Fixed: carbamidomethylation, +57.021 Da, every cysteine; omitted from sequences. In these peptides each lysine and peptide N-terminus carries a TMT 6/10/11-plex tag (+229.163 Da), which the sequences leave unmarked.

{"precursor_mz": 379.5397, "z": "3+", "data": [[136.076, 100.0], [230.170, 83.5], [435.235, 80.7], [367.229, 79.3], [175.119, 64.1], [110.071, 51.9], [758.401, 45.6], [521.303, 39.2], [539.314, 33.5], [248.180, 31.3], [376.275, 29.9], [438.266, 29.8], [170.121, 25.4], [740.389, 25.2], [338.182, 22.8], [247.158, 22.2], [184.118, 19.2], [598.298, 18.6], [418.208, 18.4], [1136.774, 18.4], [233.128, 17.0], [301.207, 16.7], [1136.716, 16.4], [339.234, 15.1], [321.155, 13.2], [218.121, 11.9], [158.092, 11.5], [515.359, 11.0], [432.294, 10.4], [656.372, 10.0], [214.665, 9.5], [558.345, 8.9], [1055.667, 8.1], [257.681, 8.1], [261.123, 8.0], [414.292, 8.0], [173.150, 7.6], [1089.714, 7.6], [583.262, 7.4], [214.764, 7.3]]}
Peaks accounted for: 136.076 = imm Y, 230.170 = tag ion, 435.235 = y_3, 367.229 = b_1, 175.119 = y_1, 110.071 = imm H, 521.303 = b_3-H2O, 539.314 = b_3, 438.266 = b_2, 338.182 = y_2, 184.118 = b_1++, 598.298 = y_4, 418.208 = y_3-NH3, 233.128 = YP-CO internal, 339.234 = a_1, 321.155 = y_2-NH3, 218.121 = y_3++, 158.092 = y_1-NH3, 261.123 = YP internal
Likeliest peptide: HATYPYR
Probability correct: 98%
Chemical formula: C50[13C]4H78N13[15N]O13 | Monoisotopic mass: 1135.5977 Da | Error: -0.4 ppm | Bonds covered: 6 of 6 | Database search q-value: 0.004 | Source protein: Protein ITPRID2 (ITPRID2, P28290) | Taxon: Homo sapiens

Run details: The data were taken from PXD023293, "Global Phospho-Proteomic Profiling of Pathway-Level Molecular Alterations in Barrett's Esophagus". The sample is from Homo sapiens. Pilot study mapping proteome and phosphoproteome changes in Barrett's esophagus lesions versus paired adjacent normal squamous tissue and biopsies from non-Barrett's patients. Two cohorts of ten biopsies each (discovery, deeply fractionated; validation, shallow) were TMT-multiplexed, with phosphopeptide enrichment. Recorded for this sample: material: esophageal biopsy; multiplexed: Barrett's esophagus, paired adjacent normal and non-Barrett's control biopsies. Proteolytic enzyme: trypsin. The experiment used Q Exactive HF-X as its mass spectrometer. The peak lists were processed by MaxQuant, which moves fragments of known charge to their 1+ m/z.